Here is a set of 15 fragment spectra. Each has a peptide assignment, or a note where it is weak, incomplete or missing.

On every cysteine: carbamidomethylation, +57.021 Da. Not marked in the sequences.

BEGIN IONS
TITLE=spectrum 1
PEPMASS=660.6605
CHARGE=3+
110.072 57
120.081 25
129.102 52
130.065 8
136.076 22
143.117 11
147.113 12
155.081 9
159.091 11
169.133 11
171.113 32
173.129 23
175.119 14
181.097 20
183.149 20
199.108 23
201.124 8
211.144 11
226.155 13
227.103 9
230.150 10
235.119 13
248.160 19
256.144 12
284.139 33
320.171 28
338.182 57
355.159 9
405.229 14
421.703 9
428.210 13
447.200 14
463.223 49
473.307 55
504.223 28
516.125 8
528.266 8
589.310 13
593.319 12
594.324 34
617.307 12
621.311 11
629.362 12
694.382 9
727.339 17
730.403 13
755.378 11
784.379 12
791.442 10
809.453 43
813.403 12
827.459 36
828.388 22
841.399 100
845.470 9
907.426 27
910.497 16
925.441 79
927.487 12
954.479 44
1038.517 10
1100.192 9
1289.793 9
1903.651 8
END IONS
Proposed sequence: SLHPWYGITPTSS[Phospho]PKTK - highly likely, 90%; or SLHPWYGITPTS[Phospho]SPKTK - less likely, 5%
Too few site-determining ions to place the modification firmly.
Fragment matches under the best match:
ion	m/z
y1	147.113
y2	248.160
y4	473.307
y6	727.339
y7	828.388
y8	925.441
y8²⁺	463.223
b2	201.124
b3	338.182
b5	621.311
b6	784.379
b7	841.399
b8	954.479
b9²⁺	528.266
y1-H2O	129.102
y2-H2O	230.150
y6-H3PO4	629.362
y7-H3PO4	730.403
y8-H3PO4	827.459
y8-H2O	907.426
b3-H2O	320.171
a2	173.129
a5	593.319
a7	813.403
internal-GI-CO	143.117
internal-GI	171.113
internal-TP-H2O	181.097
internal-TP	199.108
internal-PK	226.155
internal-HP	235.119
internal-PW-CO	256.144
internal-PW	284.139
internal-PWY	447.200
internal-PWYG	504.223
internal-PWYGI	617.307
Imm-H	110.072
Imm-Y	136.076
Imm-W	159.091

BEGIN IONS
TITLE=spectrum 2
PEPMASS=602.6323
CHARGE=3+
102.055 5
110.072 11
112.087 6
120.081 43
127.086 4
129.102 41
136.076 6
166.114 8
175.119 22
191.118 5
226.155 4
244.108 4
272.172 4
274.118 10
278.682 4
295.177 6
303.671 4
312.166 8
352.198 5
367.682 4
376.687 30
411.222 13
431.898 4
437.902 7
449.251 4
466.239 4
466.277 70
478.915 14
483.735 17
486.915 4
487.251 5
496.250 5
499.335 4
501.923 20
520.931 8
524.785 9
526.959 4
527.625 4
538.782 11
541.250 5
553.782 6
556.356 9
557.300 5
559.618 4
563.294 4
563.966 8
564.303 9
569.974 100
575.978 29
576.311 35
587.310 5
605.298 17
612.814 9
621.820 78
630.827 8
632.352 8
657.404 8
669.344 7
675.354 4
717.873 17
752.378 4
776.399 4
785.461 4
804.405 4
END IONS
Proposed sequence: unassigned

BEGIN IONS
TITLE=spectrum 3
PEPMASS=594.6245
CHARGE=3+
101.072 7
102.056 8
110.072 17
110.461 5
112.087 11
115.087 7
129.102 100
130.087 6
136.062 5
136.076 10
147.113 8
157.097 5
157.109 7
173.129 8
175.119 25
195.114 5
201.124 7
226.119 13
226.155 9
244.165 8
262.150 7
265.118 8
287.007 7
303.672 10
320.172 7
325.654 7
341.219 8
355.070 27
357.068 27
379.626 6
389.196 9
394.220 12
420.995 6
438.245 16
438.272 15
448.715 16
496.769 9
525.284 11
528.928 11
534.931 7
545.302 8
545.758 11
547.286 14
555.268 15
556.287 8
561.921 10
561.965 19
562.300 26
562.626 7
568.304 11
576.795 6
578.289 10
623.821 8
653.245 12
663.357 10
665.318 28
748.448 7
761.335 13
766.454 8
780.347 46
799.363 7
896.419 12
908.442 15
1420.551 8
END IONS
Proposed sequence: TPRT[Phospho]PQLKDSSQTSR - more likely than not, 70%; or T[Phospho]PRTPQLKDSSQTSR - less likely, 25%
Too few site-determining ions to place the modification firmly.
Fragment matches under the best match:
ion	m/z
y1	175.119
y2	262.150
y5	578.289
y6	665.318
y7	780.347
y8	908.442
y11²⁺	623.821
b6	761.335
y1-H2O	157.109
b4-H3PO4	438.245
b6-H3PO4	663.357
prec-H3PO4³⁺	561.965
Imm-Q	101.072
Imm-R-NH3	112.087
prec-H3PO4³⁺ 13C	562.300
prec-H3PO4³⁺ 13C2	562.626

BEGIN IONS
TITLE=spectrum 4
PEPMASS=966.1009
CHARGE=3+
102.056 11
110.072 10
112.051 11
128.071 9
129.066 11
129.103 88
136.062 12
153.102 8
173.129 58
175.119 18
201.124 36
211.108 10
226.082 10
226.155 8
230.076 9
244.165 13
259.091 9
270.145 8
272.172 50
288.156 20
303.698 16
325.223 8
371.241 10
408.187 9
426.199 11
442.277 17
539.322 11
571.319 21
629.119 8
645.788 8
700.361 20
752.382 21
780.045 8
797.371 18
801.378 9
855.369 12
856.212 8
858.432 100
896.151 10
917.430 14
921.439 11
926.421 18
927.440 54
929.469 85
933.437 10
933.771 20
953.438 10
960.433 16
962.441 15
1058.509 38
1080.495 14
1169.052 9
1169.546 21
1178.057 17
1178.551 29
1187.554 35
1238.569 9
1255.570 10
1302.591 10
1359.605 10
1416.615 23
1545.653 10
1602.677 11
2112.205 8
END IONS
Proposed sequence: SLSSS[Phospho]PVKKANDGEGGDEEAGTEEAVPR - more likely than not, 80%; or SLSS[Phospho]SPVKKANDGEGGDEEAGTEEAVPR - less likely, 15%
Too few site-determining ions to place the modification firmly.
Fragment matches under the best match:
ion	m/z
y1	175.119
y2	272.172
y3	371.241
y4	442.277
y5	571.319
y6	700.361
y8	858.432
y9	929.469
y10	1058.509
y11	1187.554
y12	1302.591
y13	1359.605
y14	1416.615
y15	1545.653
y16	1602.677
y23²⁺	1178.057
b2	201.124
b3	288.156
b17²⁺	855.369
y11-H2O	1169.546
y23-H2O²⁺	1169.052
b3-H2O	270.145
a2	173.129
prec-H3PO4³⁺	933.437
prec-NH3³⁺	960.433
internal-AG	129.066
internal-ND	230.076
internal-EE	259.091
internal-PVK	325.223
Imm-E	102.056
prec-H3PO4³⁺ 13C	933.771
y23²⁺ 13C	1178.551

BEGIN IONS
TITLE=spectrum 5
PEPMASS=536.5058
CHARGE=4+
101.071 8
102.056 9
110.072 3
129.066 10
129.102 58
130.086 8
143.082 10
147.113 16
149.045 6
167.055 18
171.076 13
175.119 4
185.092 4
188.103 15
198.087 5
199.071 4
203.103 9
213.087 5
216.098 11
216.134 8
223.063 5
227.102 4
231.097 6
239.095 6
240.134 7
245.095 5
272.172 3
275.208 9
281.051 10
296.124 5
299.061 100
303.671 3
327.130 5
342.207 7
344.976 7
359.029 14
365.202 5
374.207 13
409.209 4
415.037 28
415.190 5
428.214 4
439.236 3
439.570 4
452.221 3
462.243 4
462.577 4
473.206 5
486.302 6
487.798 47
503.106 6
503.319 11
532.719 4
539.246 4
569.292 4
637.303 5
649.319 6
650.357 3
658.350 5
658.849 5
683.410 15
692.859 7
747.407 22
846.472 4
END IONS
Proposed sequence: NTETSKS[Phospho]PEKDVPM[Oxidation]VEKK - highly likely, 95%
Fragment matches:
ion	m/z
y1	147.113
y2	275.208
y4	503.319
y5	650.357
y6	747.407
y6²⁺	374.207
y7	846.472
y11²⁺	658.350
y11³⁺	439.236
b2	216.098
y1-H2O	129.102
y1-NH3	130.086
y6-CH4SO	683.410
y6-CH4SO²⁺	342.207
y6-H2O²⁺	365.202
y12-H3PO4²⁺	692.859
b2-H2O	198.087
b2-NH3	199.071
b3-H2O	327.130
a2	188.103
internal-PM[Oxidation]VE	473.206
internal-PEKDV	569.292
Imm-E	102.056
y11³⁺ 13C	439.570
y11²⁺ 13C	658.849

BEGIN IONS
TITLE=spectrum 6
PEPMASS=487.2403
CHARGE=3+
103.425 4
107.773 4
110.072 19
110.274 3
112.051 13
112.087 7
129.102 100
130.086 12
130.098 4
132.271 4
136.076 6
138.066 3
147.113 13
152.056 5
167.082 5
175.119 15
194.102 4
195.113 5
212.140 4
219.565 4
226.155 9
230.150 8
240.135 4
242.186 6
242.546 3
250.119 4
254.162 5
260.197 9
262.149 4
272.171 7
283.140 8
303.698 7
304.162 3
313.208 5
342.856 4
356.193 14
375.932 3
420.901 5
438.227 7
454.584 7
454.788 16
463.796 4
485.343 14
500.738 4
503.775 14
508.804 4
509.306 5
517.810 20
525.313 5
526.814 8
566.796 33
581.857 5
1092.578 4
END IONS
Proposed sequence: no peptide assigned

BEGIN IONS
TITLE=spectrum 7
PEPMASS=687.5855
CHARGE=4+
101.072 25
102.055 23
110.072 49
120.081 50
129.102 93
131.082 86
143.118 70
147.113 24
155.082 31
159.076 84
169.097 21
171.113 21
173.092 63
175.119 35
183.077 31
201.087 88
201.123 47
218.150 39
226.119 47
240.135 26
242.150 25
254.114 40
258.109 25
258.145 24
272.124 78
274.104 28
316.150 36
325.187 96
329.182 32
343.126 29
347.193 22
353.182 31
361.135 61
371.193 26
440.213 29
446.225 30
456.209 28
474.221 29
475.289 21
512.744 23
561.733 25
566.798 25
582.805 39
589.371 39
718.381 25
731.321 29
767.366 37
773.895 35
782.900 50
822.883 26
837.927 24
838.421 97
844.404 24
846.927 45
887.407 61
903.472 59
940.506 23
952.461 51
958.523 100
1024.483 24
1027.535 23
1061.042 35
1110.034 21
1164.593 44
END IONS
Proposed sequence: EAAVSASDILQESAIHS[Phospho]PGTVEKEAK - highly likely, 95%
Fragment matches:
ion	m/z
y1	147.113
y2	218.150
y3	347.193
y4	475.289
y9	958.523
y14²⁺	767.366
y17²⁺	952.461
y20²⁺	1110.034
b2	201.087
b3	272.124
b4	371.193
b8	731.321
b9	844.404
y1-H2O	129.102
y2-NH3	201.123
y3-H2O	329.182
y9-H2O	940.506
y10-H3PO4	1027.535
y11-H3PO4	1164.593
y11-H3PO4²⁺	582.805
y14-H3PO4²⁺	718.381
y15-H3PO4²⁺	782.900
y15-H2O²⁺	822.883
y16-H3PO4²⁺	846.927
y16-NH3²⁺	887.407
y17-H3PO4²⁺	903.472
y20-H3PO4²⁺	1061.042
b2-H2O	183.077
b3-H2O	254.114
b4-H2O	353.182
b5-H2O	440.213
a1	102.055
a2	173.092
internal-SA-CO	131.082
internal-AV-CO	143.118
internal-PG	155.082
internal-SA	159.076
internal-AV	171.113
internal-EK-H2O	240.135
internal-LQ	242.150
internal-QE	258.109
internal-EK	258.145
internal-ASD	274.104
internal-SDI	316.150
internal-SASD	361.135
Imm-Q	101.072
Imm-H	110.072

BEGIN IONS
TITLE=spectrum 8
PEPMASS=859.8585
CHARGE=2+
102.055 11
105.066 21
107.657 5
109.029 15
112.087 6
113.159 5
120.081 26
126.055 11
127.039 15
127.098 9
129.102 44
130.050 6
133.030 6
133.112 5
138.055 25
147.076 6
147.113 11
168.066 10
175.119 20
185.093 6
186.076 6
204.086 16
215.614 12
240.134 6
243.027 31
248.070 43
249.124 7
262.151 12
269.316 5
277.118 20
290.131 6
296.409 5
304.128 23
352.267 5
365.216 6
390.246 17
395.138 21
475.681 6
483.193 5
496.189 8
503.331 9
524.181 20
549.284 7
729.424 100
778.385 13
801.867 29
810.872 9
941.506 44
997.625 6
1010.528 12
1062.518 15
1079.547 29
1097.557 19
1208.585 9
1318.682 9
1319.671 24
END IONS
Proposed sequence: SCFESS[Phospho]PDPELKSR - highly likely, 95%
Fragment matches:
ion	m/z
y1	175.119
y2	262.151
y3	390.246
y4	503.331
y6	729.424
y8	941.506
b2	248.070
b3	395.138
b4	524.181
y9-H3PO4	1010.528
y10-H3PO4	1097.557
y10-H3PO4²⁺	549.284
a4	496.189
prec-H3PO4²⁺	810.872
internal-FE-CO	249.124
internal-FE	277.118
Imm-E	102.055
Imm-R-NH3	112.087
Imm-F	120.081

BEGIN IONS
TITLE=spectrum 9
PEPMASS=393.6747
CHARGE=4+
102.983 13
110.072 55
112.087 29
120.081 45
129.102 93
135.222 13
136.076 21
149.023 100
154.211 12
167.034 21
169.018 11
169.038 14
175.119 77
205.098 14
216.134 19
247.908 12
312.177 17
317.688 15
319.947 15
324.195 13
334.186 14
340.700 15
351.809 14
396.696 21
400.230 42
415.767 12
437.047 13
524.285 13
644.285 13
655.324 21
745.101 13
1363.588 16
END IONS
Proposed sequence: unassigned

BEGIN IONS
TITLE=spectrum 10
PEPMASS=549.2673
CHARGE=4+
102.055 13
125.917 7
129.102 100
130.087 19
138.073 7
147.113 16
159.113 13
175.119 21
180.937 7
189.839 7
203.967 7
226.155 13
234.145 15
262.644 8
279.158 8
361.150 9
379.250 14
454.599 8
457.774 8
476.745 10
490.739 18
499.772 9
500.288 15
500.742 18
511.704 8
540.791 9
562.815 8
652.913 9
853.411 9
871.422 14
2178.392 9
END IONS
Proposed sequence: none found

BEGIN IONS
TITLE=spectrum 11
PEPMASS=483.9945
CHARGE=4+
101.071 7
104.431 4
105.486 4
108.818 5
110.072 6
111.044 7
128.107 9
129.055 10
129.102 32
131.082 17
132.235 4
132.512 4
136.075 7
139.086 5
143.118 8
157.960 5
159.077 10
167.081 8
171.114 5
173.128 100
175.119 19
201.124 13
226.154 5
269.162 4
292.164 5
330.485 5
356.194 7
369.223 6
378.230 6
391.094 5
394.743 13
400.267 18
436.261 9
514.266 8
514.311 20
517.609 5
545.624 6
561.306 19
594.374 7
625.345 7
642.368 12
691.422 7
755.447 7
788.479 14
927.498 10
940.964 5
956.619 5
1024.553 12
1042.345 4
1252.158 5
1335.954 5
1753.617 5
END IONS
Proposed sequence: SISASKAS[Phospho]PPGDLQNPKR - more likely than not, 65%; or SISAS[Phospho]KASPPGDLQNPKR - less likely, 20%; or SIS[Phospho]ASKASPPGDLQNPKR - less likely, 15%
Too few site-determining ions to place the modification firmly.
Fragment matches under the best match:
ion	m/z
y1	175.119
y3	400.267
y4	514.311
y5	642.368
y6	755.447
y6²⁺	378.230
y8	927.498
y9	1024.553
y10²⁺	561.306
b2	201.124
y5-NH3	625.345
a2	173.128
internal-SA-CO	131.082
internal-SA	159.077
internal-PK	226.154
internal-LQN	356.194
Imm-Q	101.071

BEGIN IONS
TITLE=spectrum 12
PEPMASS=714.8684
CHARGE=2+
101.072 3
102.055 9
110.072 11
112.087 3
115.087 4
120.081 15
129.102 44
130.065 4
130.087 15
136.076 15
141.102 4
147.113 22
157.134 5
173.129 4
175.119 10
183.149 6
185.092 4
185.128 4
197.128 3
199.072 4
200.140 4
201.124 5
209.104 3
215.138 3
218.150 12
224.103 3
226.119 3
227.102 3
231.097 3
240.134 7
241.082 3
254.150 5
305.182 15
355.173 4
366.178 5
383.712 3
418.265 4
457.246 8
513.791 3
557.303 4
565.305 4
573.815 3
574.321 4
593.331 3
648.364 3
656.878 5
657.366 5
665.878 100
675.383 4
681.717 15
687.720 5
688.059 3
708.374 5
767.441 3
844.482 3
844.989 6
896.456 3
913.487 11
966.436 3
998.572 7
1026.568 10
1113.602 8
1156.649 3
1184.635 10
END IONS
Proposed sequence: unassigned

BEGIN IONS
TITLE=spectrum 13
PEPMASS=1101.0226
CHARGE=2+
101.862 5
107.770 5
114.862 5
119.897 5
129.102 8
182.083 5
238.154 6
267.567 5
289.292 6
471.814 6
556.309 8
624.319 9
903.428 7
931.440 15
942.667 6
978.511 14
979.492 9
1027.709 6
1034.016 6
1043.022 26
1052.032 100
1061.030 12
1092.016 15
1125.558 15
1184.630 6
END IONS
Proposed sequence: unidentified

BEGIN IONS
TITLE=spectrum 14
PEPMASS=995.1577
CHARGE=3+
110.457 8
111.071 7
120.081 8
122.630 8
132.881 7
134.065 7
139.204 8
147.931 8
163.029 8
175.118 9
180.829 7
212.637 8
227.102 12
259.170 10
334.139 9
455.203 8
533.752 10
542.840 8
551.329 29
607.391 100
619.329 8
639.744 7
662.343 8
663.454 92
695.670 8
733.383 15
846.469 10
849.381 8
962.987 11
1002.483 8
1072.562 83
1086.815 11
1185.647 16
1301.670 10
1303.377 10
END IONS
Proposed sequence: no confident match

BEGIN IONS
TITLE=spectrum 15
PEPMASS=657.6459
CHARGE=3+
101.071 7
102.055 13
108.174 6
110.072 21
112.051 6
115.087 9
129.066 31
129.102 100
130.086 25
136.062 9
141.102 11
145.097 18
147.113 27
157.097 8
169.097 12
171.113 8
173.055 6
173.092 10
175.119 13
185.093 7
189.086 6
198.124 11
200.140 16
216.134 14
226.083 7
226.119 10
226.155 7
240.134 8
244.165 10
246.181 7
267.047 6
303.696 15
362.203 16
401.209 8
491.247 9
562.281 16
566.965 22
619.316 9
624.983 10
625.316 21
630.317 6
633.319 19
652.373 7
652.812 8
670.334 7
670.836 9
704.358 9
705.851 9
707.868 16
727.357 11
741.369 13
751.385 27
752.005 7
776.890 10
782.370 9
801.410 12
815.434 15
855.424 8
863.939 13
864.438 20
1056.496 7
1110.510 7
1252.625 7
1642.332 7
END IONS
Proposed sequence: no confident match

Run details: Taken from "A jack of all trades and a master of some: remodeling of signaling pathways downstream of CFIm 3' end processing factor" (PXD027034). The sample was taken from Homo sapiens. Measurements were performed with Q Exactive HF as the instrument.